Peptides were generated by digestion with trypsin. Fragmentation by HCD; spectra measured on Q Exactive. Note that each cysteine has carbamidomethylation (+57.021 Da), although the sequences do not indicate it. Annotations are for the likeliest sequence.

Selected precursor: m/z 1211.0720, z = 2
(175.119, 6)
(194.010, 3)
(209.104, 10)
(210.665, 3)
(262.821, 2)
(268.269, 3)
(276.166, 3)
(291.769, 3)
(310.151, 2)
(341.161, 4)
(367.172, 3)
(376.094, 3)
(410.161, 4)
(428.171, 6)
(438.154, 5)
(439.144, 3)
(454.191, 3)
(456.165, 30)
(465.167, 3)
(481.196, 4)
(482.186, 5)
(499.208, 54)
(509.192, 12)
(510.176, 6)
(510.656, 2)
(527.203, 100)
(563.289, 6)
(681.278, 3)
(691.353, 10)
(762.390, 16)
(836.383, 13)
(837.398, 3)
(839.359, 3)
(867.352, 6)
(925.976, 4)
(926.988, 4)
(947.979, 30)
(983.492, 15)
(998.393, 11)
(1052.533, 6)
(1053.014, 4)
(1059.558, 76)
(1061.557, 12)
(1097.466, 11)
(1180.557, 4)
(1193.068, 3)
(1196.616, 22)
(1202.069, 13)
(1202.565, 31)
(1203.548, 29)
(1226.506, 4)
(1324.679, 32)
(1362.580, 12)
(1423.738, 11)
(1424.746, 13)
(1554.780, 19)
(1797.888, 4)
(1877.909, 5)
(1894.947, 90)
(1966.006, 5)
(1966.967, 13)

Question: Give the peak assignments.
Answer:
| m/z | ion |
|---|---|
| 175.12 | y1 |
| 209.10 | int(HA) |
| 276.17 | y2 |
| 310.15 | int(THA) |
| 341.16 | int(PGW) |
| 367.17 | int(GTHA) |
| 428.17 | a4 |
| 438.15 | b4-H2O |
| 456.17 | b4 |
| 499.21 | a5 |
| 509.19 | b5-H2O |
| 527.20 | b5 |
| 563.29 | y5 |
| 681.28 | b7 |
| 691.35 | y6 |
| 762.39 | y7 |
| 839.36 | a8 |
| 867.35 | b8 |
| 947.98 | y18^2 |
| 983.49 | y19^2 |
| 998.39 | b9 |
| 1059.56 | y10 |
| 1097.47 | b10 |
| 1196.62 | y11 |
| 1202.07 | parent-H2O^2 |
| 1202.57 | parent-NH3^2 |
| 1324.68 | y13 |
| 1362.58 | b13 |
| 1423.74 | y14 |
| 1424.75 | y14 13C |
| 1554.78 | y15 |
| 1797.89 | y17 |
| 1877.91 | y18-NH3 |
| 1894.95 | y18 |

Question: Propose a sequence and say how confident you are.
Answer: CGTHAPGWMVGAHPTVAQGMVTR
P(correct): 99%

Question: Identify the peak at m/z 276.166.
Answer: The peak at m/z 276.166 belongs to y2, i.e. the last 2 residues (TR), charge 1+.

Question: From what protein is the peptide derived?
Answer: UMOD/GP2/OIT3-like D8C domain-containing protein (NEMVEDRAFT_v1g239786, A7RPI5), residues 101 to 123; it is shared, with other genes numbering 2.

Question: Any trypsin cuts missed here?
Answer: The peptide contains none.